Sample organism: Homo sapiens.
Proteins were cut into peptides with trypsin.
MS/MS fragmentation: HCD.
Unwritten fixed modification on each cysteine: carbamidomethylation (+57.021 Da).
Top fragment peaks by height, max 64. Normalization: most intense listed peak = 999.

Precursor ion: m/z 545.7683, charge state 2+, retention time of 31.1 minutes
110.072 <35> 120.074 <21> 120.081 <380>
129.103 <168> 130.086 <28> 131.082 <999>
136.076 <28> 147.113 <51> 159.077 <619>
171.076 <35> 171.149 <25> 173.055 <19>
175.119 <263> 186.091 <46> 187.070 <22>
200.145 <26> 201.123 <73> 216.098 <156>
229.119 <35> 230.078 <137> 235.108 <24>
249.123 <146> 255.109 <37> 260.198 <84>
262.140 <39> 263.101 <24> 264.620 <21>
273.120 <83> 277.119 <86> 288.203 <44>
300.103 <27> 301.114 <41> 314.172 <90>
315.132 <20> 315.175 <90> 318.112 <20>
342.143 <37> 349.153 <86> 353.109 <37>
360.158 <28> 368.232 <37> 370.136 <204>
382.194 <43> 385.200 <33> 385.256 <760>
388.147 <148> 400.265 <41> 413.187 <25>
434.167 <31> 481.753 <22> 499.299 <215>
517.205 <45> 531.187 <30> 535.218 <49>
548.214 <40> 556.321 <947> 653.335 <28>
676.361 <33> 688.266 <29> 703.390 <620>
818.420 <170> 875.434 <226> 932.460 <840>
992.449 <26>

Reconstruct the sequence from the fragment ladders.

Taking the precursor at m/z 545.7683 with its charge of 2+, we get a neutral mass of 1089.522 Da.

The y-ion series, read from the C-terminus, with a start of 19.018 (water plus a proton):
y1 175.119: +156.101 = R
y2 288.203: +113.084 = L/I
y3 385.256: +97.053 = P
y4 499.299: +114.043 = N
y5 556.321: +57.022 = G
y6 703.390: +147.069 = F
y7 818.420: +115.030 = D
y8 875.434: +57.014 = G
y9 932.460: +57.026 = G
From the last y ion up to MH+: 158.07 = possibly A + S, or G + T (order not shown)

b series, N-terminal end first, starting from the mass of a proton (1.007):
b2 159.077: +158.070 = possibly A + S, or G + T (order not shown)
b3 216.098: +57.021 = G
b4 273.120: +57.022 = G
b5 388.147: +115.027 = D
b6 535.218: +147.071 = F

These steps get as far as {158.070}GGDFGNPLR, leaving the gaps open. Read L as L or I.

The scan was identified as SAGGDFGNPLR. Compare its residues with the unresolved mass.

158.070 = SA (calculated 158.069)
The peptide's calculated mass is 1089.520 Da.

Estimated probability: 0.99
Assigned peaks: [(120.081, "Imm-F"), (131.082, "a2"), (159.077, "b2"), (173.055, "GD internal"), (175.119, "y1"), (216.098, "b3"), (230.078, "GGD internal"), (235.108, "DF-CO internal"), (255.109, "b4-H2O"), (263.101, "DF internal"), (273.120, "b4"), (288.203, "y2"), (301.114, "AGGD internal"), (368.232, "y3-NH3"), (370.136, "b5-H2O"), (385.256, "y3"), (388.147, "b5"), (434.167, "DFGN internal"), (499.299, "y4"), (517.205, "b6-H2O"), (535.218, "b6"), (556.321, "y5"), (688.266, "b8-H2O"), (703.390, "y6"), (818.420, "y7"), (875.434, "y8"), (932.460, "y9")]